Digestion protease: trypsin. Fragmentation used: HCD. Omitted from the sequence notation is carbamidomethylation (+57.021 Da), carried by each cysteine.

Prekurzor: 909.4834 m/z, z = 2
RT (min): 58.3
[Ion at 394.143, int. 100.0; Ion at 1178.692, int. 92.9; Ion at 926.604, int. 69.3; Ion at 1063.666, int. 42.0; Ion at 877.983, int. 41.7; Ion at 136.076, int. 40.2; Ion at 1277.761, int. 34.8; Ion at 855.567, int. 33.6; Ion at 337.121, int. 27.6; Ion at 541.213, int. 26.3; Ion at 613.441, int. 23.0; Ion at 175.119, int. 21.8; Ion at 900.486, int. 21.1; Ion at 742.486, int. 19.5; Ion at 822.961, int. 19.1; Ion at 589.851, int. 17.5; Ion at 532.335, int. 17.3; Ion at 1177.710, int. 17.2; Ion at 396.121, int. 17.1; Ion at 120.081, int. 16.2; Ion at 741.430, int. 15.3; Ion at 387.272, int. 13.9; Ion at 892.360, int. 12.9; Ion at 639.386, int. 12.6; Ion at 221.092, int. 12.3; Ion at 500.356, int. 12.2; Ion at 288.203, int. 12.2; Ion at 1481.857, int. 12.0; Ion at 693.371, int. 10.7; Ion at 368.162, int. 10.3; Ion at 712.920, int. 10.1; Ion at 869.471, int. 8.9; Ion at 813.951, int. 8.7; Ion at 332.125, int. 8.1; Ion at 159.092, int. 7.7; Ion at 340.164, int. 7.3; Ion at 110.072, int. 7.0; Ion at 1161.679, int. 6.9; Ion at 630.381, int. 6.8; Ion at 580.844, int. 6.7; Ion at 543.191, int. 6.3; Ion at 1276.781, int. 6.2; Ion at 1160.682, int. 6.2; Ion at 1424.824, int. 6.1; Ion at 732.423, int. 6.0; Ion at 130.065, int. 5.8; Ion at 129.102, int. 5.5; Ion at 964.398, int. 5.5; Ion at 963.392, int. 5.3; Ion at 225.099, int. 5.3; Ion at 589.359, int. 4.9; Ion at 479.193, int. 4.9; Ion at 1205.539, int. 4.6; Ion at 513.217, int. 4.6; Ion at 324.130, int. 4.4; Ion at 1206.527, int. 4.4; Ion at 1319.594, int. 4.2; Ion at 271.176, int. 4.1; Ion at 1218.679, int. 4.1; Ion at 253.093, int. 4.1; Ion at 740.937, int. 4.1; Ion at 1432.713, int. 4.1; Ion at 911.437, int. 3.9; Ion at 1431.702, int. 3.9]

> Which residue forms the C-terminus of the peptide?
R, arginine.

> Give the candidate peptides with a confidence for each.
#1 [Carbamyl]-MYGFVNHALELLVIR [0.90]

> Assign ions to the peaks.
y8 926.60, y9 1063.67, immonium Y 136.08, y7 855.57, y5 613.44, y1 175.12, p-H2O 2+ 900.49, y6 742.49, y9 2+ 532.34, y10 1177.71, immonium F 120.08, y3 387.27, internal-YG 221.09, y4 500.36, y2 288.20, internal-YGF 368.16, y14-NH3 2+ 813.95, immonium H 110.07, y10-NH3 iso1 1161.68, y11-NH3 2+ 630.38, y10-NH3 2+ 580.84, y11 1276.78, y10-NH3 1160.68, y13-NH3 2+ 732.42, y10 2+ 589.36, b10 1205.54, y2-NH3 271.18, y13 2+ 740.94, b12 iso1 1432.71, b12 1431.70

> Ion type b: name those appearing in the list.
b10 and b12.

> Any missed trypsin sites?
None.

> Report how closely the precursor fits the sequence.
Theoretical m/z = 909.4902, thus error = -7.5 ppm.

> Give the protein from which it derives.
Guanylate cyclase soluble subunit beta-1 (GUCY1B1, Q02153), residues 1 to 15.